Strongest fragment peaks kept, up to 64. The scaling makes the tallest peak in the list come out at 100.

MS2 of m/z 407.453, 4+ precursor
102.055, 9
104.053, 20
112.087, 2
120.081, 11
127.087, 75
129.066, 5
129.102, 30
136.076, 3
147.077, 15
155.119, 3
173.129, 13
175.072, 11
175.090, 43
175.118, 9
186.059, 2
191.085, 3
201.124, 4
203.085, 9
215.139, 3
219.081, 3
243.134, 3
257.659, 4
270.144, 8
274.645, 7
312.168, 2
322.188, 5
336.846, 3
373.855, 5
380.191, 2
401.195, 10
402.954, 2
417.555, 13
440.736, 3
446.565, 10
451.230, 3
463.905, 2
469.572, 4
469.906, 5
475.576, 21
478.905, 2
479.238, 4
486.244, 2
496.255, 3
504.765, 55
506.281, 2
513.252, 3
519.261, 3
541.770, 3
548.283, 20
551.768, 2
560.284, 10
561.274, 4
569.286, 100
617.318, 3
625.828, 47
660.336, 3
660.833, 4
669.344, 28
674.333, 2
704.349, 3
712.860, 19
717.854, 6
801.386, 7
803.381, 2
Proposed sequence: AMSSIEGAKERYER, confident, 99%
Cleavages seen: 9 of 13; Measured neutral mass: 1625.783 Da
Labelled peaks:
m/z 102.055: imm(E)
m/z 104.053: imm(M)
m/z 112.087: imm(R-NH3)
m/z 129.066: internal-GA
m/z 136.076: imm(Y)
m/z 147.077: internal-SS-CO
m/z 173.129: internal-SI-CO
m/z 175.072: internal-SS
m/z 175.090: a2
m/z 175.118: y1
m/z 191.085: internal-MS-CO
m/z 201.124: internal-SI
m/z 203.085: b2
m/z 215.139: internal-IE-CO
m/z 219.081: internal-MS
m/z 243.134: internal-IE
m/z 312.168: y4++
m/z 336.846: y8+++
m/z 402.954: precursor-H2O++++
m/z 417.555: y10+++
m/z 440.736: y6++
m/z 446.565: y11+++
m/z 475.576: y12+++
m/z 496.255: y8-NH3++
m/z 504.765: y8++
m/z 519.261: y13+++
m/z 560.284: y9-H2O++
m/z 569.286: y9++
m/z 617.318: y10-NH3++
m/z 625.828: y10++
m/z 660.336: y11-H2O++
m/z 660.833: y11-NH3++
m/z 669.344: y11++
m/z 704.349: y12-NH3++
m/z 712.860: y12++

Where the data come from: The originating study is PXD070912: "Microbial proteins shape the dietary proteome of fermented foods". Recorded for this sample: material: tempeh; extract: SDS lysate, S-Trap tryptic peptides. The peptides result from digestion with trypsin. Mass spectrometer Orbitrap Exploris 480, fragmentation HCD.